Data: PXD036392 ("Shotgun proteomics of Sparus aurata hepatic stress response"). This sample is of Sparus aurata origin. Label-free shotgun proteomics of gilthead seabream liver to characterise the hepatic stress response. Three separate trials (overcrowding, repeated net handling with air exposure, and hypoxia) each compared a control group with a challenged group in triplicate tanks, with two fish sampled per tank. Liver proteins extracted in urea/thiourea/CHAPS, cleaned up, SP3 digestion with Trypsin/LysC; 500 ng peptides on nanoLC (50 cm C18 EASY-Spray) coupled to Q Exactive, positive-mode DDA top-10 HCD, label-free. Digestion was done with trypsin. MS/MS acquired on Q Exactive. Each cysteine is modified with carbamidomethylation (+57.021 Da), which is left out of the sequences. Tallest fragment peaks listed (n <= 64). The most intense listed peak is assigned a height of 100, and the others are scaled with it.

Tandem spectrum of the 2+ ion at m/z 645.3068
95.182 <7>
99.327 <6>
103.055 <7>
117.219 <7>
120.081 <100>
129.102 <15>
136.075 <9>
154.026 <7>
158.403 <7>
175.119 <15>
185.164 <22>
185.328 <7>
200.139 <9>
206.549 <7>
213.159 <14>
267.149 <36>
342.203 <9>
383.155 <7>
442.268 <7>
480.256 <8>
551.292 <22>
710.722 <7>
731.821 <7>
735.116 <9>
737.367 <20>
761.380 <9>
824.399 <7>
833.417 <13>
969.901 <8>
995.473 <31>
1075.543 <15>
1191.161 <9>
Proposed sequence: FFGNSWAAAYR (99%)
Modified residues: none; Molecular formula: C62H80N16O15; Theoretical neutral mass: 1288.5989 Da; Precursor mass error: +0.1 ppm; Share of listed intensity explained: 54%; Backbone bonds with an ion: 6 of 10; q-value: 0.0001
Assignments:
  175.119 y1+
  480.256 y4+
  551.292 y5+
  737.367 y6+
  824.399 y7+
  995.473 y9+
  267.149 a2+
  120.081 F immonium
  136.075 Y immonium